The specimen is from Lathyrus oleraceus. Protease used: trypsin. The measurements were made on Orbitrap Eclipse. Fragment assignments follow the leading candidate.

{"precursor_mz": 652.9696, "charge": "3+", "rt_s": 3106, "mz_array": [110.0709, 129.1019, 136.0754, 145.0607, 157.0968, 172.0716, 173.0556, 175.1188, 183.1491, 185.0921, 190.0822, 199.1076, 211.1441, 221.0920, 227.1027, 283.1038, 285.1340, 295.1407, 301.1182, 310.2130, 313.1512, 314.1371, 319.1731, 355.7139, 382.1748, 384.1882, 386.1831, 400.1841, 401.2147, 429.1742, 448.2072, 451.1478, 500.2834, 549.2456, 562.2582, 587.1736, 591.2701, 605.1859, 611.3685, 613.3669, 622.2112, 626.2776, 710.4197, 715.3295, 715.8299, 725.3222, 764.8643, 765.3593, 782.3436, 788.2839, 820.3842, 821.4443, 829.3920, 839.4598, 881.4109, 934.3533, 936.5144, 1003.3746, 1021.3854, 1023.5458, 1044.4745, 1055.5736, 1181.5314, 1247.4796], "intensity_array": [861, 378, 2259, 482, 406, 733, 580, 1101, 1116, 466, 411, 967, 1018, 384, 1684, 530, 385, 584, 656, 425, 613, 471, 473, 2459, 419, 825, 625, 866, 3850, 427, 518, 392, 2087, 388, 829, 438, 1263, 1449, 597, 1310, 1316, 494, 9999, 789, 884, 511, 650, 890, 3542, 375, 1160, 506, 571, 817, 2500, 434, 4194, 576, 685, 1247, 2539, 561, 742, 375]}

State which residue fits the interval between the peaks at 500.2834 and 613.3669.
For a gap of 113.0835, the match is leucine or isoleucine (L/I), with residue mass 113.0841.

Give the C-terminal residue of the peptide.
It is arginine (R).

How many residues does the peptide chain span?
18 amino acid residues.

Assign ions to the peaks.
136.08 = imm Y | 145.06 = int GD-CO | 157.10 = int PS-CO | 172.07 = int GN | 173.06 = int GD | 175.12 = y1 | 183.15 = int PL-CO | 185.09 = int PS | 199.11 = int PE-CO | 211.14 = int PL | 221.09 = b2 | 227.10 = int PE | 295.14 = int PSQ-H2O | 310.21 = int PLV | 313.15 = int PSQ | 314.14 = int SPE | 355.71 = y6^2 | 384.19 = y3-NH3 | 400.18 = int PSQS | 401.21 = y3 | 451.15 = b4 | 500.28 = y4 | 605.19 = b6-NH3 | 613.37 = y5 | 622.21 = b6 | 626.28 = int PSQSPE | 710.42 = y6 | 788.28 = b8-H2O | 821.44 = y7-H2O | 839.46 = y7 | 934.35 = b9 | 936.51 = y8 | 1003.37 = b10-H2O | 1021.39 = b10 | 1023.55 = y9 | 1247.48 = b12

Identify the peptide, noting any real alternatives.
YGDDGNPSQSPEPLVPER
Conf.: 99%